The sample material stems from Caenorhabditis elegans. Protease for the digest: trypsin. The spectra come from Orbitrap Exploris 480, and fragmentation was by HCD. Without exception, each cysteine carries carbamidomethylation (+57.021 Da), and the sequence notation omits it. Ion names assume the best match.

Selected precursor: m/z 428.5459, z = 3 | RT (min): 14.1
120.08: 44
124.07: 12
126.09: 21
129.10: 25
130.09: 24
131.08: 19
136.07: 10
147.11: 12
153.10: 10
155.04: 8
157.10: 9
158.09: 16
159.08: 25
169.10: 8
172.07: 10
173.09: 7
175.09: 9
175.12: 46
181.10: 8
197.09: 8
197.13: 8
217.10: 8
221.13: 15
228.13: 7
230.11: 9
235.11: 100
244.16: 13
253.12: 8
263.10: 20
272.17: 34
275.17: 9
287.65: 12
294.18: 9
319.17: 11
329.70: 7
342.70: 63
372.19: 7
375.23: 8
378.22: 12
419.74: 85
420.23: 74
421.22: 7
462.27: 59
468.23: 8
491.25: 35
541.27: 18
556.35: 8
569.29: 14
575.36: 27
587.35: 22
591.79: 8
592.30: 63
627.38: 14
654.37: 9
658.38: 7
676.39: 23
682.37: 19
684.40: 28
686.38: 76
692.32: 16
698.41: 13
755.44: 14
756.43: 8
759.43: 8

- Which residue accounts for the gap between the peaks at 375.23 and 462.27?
  Observed 87.04, residue mass 87.03, matched to serine (S).

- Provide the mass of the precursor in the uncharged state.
  Using (m/z − 1.00728) × 3, the mass is 1282.616 Da.

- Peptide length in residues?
  Residue count: 11.

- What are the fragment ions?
  175.12 -> y1 +R; 375.23 -> y3 +SI; 462.27 -> y4 +S; 692.32 -> y6 +DD; 541.27 -> y9^2 +FNK; 591.79 -> y10^2 +T; 592.30 -> b5; 158.09 -> y1-NH3; 287.65 -> b5-H2O^2; 120.08 -> imm(F)

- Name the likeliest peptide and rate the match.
  TTFNKDDSSIR 99%

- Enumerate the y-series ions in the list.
  y1, y3, y4, y6, y9 and y10.

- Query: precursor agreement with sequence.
  Computed m/z 428.5457, giving +0.4 ppm error.

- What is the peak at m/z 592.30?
  The peak at m/z 592.30 is b5: the first 5 residues (TTFNK), charge 1+.